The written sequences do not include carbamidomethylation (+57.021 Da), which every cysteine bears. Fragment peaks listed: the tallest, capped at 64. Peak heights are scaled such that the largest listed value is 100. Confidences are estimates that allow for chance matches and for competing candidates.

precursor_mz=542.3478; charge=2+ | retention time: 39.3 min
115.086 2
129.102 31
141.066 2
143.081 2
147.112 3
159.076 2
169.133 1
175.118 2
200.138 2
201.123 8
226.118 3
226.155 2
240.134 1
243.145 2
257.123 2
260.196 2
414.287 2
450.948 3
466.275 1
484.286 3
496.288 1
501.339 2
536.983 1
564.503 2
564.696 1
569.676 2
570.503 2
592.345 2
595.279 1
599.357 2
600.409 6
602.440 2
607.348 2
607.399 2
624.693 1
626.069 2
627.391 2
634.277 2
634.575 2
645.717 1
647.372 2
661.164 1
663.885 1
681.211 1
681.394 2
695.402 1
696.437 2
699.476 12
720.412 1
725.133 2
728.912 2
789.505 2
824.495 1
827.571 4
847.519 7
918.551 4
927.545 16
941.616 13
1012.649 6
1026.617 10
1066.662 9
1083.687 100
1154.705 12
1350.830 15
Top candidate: AANKVVLQLK (prob. 99%)
Modified residues: none; Elemental formula: C49H90N14O13; Calculated mass: 1082.6812 Da; Explained intensity: 57%; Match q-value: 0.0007; Protein's organism: Homo sapiens; Observed mass: 1082.681 Da
Matched peaks: 115.086 is a2, 129.102 is y1-H2O, 143.081 is b2, 147.112 is y1, 257.123 is b3, 260.196 is y2, 414.287 is y7^2+, 466.275 is b5-H2O, 484.286 is b5, 501.339 is y4, 600.409 is y5, 696.437 is b7, 699.476 is y6, 824.495 is b8, 827.571 is y7, 941.616 is y8, 1012.649 is y9, 1083.687 is precursor

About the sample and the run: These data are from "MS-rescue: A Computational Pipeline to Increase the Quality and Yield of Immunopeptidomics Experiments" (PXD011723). Sample: Homo sapiens. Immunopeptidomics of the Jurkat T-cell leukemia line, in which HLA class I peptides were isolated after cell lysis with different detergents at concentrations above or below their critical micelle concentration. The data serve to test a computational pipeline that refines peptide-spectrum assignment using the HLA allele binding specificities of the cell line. The peptides were analyzed without enzymatic digestion. What were the spectra measured on? Orbitrap Fusion Lumos.